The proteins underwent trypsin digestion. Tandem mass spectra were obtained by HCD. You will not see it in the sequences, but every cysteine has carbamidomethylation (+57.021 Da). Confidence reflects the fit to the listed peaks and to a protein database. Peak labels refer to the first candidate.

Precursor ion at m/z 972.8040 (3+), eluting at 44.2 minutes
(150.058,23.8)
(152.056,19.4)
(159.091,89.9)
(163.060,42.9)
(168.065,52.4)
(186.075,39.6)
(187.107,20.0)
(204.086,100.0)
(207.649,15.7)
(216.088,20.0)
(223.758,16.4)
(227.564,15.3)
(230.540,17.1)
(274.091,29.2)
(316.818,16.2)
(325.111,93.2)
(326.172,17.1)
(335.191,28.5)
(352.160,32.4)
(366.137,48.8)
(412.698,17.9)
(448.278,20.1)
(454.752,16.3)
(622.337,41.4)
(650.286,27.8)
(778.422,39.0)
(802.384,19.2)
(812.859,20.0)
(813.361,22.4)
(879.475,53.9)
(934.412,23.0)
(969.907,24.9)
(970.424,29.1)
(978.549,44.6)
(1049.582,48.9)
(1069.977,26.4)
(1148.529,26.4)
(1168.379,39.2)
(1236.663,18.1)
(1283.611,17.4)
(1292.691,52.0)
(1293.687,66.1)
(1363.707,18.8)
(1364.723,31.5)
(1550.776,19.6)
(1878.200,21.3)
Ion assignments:
  335.191 y3
  448.278 y4
  622.337 y6
  778.422 y8
  879.475 y9
  978.549 y10
  1049.582 y11
  1292.691 y13
  1363.707 y14
  352.160 b3
  812.859 b18^2
  934.412 b20^2
  1069.977 b23^2
  650.286 b7-H2O
  187.107 a2
  159.091 immonium W
  813.361 b18^2 M+1
  1293.687 y13 M+1
Leading candidate: DVHAASSPGMGGAAASWAGWAVTGVSSLTSK
Posterior probability: 0.90
Molecular formula: C126H194N36O42S; Theoretical neutral mass: 2915.3872 Da; Matched intensity: 44%; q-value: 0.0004